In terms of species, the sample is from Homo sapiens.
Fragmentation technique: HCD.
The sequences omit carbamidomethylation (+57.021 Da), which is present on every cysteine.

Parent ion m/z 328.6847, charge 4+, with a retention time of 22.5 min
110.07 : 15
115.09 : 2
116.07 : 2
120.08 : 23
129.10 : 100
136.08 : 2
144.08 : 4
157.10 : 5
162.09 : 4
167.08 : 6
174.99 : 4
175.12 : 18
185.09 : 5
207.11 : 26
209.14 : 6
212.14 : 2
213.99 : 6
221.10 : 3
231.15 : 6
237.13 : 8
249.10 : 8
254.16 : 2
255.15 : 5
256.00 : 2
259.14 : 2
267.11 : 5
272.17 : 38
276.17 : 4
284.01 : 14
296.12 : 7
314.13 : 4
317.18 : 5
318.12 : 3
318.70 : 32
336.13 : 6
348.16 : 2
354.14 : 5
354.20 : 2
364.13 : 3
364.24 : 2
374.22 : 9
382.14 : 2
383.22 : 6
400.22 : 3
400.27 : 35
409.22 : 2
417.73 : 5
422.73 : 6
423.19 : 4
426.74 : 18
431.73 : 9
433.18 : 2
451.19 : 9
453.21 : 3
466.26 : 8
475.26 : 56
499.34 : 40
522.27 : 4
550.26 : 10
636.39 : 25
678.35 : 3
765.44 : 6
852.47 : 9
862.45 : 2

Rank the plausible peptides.
SFKPSEHVKPR (secure)

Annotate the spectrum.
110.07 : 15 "imm H"
115.09 : 2 "n/a"
116.07 : 2 "n/a"
120.08 : 23 "imm F"
129.10 : 100 "n/a"
136.08 : 2 "n/a"
144.08 : 4 "n/a"
157.10 : 5 "int. PS-CO"
162.09 : 4 "n/a"
167.08 : 6 "int. PS-H2O"
174.99 : 4 "n/a"
175.12 : 18 "y1"
185.09 : 5 "int. PS"
207.11 : 26 "a2"
209.14 : 6 "int. HV-CO"
212.14 : 2 "n/a"
213.99 : 6 "n/a"
221.10 : 3 "n/a"
231.15 : 6 "n/a"
237.13 : 8 "int. HV"
249.10 : 8 "int. EH-H2O"
254.16 : 2 "n/a"
255.15 : 5 "y2-NH3"
256.00 : 2 "n/a"
259.14 : 2 "n/a"
267.11 : 5 "int. EH"
272.17 : 38 "y2"
276.17 : 4 "int. FK"
284.01 : 14 "n/a"
296.12 : 7 "int. PSE-H2O"
314.13 : 4 "int. PSE"
317.18 : 5 "y8^3"
318.12 : 3 "n/a"
318.70 : 32 "y5^2"
336.13 : 6 "int. SEH-H2O"
348.16 : 2 "n/a"
354.14 : 5 "int. SEH"
354.20 : 2 "n/a"
364.13 : 3 "n/a"
364.24 : 2 "n/a"
374.22 : 9 "y6-H2O^2"
382.14 : 2 "n/a"
383.22 : 6 "y6^2"
400.22 : 3 "n/a"
400.27 : 35 "y3"
409.22 : 2 "n/a"
417.73 : 5 "y7-H2O^2"
422.73 : 6 "n/a"
423.19 : 4 "n/a"
426.74 : 18 "y7^2"
431.73 : 9 "n/a"
433.18 : 2 "n/a"
451.19 : 9 "int. PSEH"
453.21 : 3 "int. SEHV"
466.26 : 8 "y8-H2O^2"
475.26 : 56 "y8^2"
499.34 : 40 "y4"
522.27 : 4 "n/a"
550.26 : 10 "int. PSEHV"
636.39 : 25 "y5"
678.35 : 3 "int. PSEHVK"
765.44 : 6 "y6"
852.47 : 9 "y7"
862.45 : 2 "n/a"